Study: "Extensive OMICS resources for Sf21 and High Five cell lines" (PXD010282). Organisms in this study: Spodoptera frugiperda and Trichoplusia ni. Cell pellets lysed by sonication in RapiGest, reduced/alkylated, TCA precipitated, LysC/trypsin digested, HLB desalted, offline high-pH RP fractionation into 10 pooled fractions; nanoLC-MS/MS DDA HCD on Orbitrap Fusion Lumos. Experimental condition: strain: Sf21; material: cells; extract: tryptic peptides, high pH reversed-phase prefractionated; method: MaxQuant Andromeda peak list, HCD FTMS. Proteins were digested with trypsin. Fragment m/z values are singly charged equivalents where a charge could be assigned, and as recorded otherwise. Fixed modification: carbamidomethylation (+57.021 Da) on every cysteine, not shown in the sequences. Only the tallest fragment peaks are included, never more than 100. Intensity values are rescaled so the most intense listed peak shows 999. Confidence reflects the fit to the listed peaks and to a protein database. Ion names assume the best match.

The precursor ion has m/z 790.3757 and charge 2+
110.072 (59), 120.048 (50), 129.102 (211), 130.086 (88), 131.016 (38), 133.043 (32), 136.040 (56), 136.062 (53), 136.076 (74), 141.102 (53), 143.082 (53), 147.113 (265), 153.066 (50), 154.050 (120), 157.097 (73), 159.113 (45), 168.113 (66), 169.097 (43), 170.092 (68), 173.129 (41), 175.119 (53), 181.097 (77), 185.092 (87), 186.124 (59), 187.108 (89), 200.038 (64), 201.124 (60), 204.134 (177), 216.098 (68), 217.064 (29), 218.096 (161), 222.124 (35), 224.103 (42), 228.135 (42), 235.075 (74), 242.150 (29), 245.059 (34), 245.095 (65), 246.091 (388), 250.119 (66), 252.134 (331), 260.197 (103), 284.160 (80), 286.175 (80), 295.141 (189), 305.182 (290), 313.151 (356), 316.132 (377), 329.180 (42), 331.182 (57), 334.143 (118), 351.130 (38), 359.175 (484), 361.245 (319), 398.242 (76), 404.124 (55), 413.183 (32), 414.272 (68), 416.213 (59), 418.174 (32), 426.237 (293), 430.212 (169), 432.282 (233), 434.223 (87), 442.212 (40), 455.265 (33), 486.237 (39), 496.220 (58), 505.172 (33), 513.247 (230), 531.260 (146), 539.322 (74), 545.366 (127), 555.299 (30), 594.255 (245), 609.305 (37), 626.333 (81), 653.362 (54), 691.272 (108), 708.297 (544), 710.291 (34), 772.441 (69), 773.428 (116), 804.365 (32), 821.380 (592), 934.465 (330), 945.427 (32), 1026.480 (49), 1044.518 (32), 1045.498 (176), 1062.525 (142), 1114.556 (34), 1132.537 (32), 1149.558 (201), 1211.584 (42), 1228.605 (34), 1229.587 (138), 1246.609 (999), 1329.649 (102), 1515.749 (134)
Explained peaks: 147.11 -> y1 +K, 204.13 -> y2 +G, 305.18 -> y3 +T, 434.22 -> y4 +E, 594.26 -> y5 +C, 708.30 -> y6 +N, 821.38 -> y7 +I, 934.47 -> y8 +I, 1062.53 -> y9 +Q, 1149.56 -> y10 +S, 1246.61 -> y11 +P, 187.11 -> b2 +VS, 334.14 -> b3 +M[Oxidation], 129.10 -> y1-H2O, 130.09 -> y1-NH3, 186.12 -> y2-H2O, 416.21 -> y4-H2O, 691.27 -> y6-NH3, 1044.52 -> y9-H2O, 1045.50 -> y9-NH3, 1132.54 -> y10-NH3, 1228.61 -> y11-H2O, 1229.59 -> y11-NH3, 1329.65 -> y12-CH4SO, 169.10 -> b2-H2O, 316.13 -> b3-H2O, 413.18 -> b4-H2O, 159.11 -> a2, 157.10 -> PS-CO internal, 185.09 -> PS internal, 216.10 -> SQ internal, 217.06 -> SM[Oxidation]-H2O internal, 228.14 -> IN internal, 235.08 -> SM[Oxidation] internal, 242.15 -> QI internal, 245.10 -> M[Oxidation]P internal, 295.14 -> PSQ-H2O internal, 313.15 -> PSQ internal, 329.18 -> SQI internal, 404.12 -> NCE internal, 426.24 -> PSQI internal, 505.17 -> NCET internal, 539.32 -> PSQII internal, 653.36 -> PSQIIN internal, 133.04 -> immonium C(cam)
Interpretation: VSM[Oxidation]PSQIINCETGK
Probability: 99%
Molecular formula: C64H110N18O24S2
Precursor error: -0.8 ppm
Share of listed intensity explained: 58%
Cleavages seen: 12 of 13
Source protein: Protein phosphatase methylesterase 1 (LOC118278094, A0A2H1X4G4)
Protein's organism: Spodoptera frugiperda
Observed mass: 1578.737 Da